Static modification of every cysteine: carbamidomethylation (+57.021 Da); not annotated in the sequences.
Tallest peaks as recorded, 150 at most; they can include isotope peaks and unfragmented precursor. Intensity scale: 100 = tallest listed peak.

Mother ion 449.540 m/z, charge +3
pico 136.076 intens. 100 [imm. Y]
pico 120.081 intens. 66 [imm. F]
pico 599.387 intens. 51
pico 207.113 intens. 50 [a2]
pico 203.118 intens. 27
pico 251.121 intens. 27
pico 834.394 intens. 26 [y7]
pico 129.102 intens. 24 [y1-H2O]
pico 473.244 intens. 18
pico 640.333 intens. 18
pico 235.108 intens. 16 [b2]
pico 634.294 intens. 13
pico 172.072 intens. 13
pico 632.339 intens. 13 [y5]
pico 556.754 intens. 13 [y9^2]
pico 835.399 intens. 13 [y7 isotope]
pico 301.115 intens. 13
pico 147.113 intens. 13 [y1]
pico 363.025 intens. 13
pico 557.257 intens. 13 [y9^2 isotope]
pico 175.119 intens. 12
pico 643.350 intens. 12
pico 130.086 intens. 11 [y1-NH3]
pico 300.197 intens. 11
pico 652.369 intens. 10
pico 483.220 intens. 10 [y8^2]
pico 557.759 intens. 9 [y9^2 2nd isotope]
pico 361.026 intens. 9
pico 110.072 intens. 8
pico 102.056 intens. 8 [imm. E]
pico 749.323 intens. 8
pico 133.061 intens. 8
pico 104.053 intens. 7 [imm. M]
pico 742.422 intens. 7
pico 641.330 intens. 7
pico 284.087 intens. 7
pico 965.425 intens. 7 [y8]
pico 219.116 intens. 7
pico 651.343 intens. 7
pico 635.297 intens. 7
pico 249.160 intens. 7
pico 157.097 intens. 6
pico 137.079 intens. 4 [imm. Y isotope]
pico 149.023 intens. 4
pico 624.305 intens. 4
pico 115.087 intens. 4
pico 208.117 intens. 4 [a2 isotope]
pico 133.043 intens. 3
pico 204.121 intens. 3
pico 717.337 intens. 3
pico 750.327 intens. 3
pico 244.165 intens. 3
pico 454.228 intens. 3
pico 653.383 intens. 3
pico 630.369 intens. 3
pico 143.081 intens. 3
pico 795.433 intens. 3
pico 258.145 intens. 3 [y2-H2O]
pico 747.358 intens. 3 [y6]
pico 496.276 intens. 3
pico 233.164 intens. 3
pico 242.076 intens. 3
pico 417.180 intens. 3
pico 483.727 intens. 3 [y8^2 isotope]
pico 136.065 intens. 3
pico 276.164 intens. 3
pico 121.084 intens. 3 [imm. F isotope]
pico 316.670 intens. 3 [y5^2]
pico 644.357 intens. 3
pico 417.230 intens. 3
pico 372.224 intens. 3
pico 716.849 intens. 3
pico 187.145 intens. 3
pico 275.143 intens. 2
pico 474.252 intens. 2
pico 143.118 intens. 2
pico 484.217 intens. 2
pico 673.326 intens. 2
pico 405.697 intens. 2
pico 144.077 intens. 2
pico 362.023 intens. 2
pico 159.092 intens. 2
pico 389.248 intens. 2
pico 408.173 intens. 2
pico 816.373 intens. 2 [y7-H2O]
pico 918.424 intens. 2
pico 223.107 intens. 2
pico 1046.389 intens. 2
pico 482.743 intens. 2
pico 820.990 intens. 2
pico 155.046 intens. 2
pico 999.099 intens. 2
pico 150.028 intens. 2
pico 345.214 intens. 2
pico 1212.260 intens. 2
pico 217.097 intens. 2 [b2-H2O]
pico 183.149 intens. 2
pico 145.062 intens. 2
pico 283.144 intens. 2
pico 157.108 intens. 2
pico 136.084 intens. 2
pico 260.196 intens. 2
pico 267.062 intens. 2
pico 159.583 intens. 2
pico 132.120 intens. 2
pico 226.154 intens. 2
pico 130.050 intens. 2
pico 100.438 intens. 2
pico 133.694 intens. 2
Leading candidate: AYFMSDAREEK
Match confidence: confident
Other contenders: n/a
Theoretical neutral mass: 1345.5973 Da; Bonds covered: 6 of 10; Residues the ladder does not order: A1-Y2, A7-E10

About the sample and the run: Origin (species): Macaca mulatta. Recorded for this sample: material: cerebrospinal fluid. Protease used: trypsin. Spectra were recorded on Q Exactive using HCD fragmentation.